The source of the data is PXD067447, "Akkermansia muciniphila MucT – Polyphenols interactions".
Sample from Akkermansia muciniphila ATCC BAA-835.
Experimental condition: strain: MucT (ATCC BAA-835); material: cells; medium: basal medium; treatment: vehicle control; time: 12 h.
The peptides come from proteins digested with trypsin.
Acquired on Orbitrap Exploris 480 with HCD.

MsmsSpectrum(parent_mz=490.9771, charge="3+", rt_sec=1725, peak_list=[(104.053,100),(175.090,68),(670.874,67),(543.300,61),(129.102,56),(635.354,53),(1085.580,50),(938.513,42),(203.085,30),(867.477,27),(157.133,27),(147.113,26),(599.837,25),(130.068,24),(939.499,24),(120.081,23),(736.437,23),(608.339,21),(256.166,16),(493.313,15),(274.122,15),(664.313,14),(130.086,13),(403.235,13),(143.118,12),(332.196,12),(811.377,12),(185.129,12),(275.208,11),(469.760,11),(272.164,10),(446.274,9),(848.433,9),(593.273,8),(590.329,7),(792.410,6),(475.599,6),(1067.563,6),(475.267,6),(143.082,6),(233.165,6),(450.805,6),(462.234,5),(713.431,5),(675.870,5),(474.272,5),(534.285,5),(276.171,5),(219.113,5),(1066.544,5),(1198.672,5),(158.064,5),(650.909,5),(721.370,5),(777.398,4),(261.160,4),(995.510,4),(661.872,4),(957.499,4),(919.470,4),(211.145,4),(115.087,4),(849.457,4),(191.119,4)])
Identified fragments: y5++ 272.164 | y7 +GL 713.431 | y12++ 650.909 | b4 446.274 | a2 143.118 | immonium F 120.081
Shortlist:
  GIFKALKGLPGTIR - fairly confident
Mods: none; Monoisotopic mass: 1469.9082 Da; Precursor mass error: +0.8 ppm; Intensity explained: 6%; Cleavages seen: 4 of 13; Species: Akkermansia muciniphila; Observed mass: 1469.909 Da
Further peaks fit a co-eluting peptide: MAAIFAMKDAFKK/3 at m/z 491.27, with y1 147.113 | b2 203.085 | b3 274.122 | y2 275.208 | y4 493.313 | y5 608.339 | y6 736.437 | y7 867.477 | y8 938.513 | y9 1085.580 | y10 1198.672